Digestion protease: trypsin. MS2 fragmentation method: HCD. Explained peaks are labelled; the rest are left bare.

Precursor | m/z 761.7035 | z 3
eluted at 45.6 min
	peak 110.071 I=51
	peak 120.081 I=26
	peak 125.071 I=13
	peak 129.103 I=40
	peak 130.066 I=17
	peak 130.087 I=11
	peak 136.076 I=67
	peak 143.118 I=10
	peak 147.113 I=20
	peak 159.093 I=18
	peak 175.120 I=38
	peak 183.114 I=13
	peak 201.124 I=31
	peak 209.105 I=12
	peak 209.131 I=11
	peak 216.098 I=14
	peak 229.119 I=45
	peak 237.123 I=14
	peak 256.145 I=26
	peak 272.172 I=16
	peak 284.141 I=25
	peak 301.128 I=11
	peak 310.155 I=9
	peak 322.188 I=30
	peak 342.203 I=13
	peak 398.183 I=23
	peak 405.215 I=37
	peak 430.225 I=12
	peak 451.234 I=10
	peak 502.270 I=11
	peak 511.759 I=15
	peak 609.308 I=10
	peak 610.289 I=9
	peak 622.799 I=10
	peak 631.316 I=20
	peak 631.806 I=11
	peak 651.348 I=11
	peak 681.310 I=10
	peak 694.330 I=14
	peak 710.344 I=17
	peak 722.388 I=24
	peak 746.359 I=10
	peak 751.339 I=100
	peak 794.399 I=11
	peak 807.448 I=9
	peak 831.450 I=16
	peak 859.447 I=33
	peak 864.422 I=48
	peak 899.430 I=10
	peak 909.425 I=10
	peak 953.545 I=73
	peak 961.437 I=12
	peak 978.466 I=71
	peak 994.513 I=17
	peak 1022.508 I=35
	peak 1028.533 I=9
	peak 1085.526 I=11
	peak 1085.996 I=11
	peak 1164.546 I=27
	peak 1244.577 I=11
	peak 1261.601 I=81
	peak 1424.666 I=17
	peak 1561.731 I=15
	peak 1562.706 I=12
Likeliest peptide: unknown
Observed mass: 2282.089 Da